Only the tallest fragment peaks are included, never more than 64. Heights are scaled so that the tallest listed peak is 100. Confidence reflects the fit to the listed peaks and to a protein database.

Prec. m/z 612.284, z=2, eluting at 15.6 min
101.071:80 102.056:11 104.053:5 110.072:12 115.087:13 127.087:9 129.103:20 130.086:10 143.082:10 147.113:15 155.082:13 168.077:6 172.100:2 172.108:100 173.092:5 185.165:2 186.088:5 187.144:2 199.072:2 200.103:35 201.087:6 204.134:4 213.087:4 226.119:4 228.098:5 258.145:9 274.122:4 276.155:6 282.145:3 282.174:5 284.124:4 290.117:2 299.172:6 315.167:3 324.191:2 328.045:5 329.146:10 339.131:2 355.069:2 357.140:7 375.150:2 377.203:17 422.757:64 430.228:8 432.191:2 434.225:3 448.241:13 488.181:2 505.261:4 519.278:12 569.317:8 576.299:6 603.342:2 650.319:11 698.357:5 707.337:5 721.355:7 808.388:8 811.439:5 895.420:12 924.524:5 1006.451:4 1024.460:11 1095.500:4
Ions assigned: 147.113 [y1 +K], 276.155 [y2 +E], 377.203 [y3 +T], 448.241 [y4 +A], 519.278 [y5 +A], 650.319 [y6 +M], 721.355 [y7 +A], 808.388 [y8 +S], 895.420 [y9 +S], 1024.460 [y10 +E], 1095.500 [y11 +A], 200.103 [b2 +(cam)-AA], 329.146 [b3 +E], 129.103 [y1-H2O], 130.086 [y1-NH3], 258.145 [y2-H2O], 430.228 [y4-H2O], 1006.451 [y10-H2O], 101.071 [a1], 172.108 [a2], 115.087 [internal AA-CO], 143.082 [internal AA], 155.082 [internal AT-H2O], 173.092 [internal AT], 201.087 [internal AE], 274.122 [internal AMA], 290.117 [internal SAM], 375.150 [internal AESS], 102.056 [imm(E)], 104.053 [imm(M)]
ID: (cam)-AAESSAMAATEK, probability 85%
Formula: C48H82N14O21S | Monoisotopic mass: 1222.5500 Da | Protein match: NADH dehydrogenase [ubiquinone] 1 alpha subcomplex subunit 7 (Ndufa7, Q9Z1P6) | Measured neutral mass: 1222.553 Da | Stretches of unproven order: none

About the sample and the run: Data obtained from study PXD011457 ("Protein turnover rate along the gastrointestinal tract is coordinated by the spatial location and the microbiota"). The sample under study is from Mus musculus. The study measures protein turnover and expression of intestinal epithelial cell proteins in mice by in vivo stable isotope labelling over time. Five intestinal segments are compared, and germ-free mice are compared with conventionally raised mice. Protein digestion was performed with trypsin. Method used for fragmentation: HCD.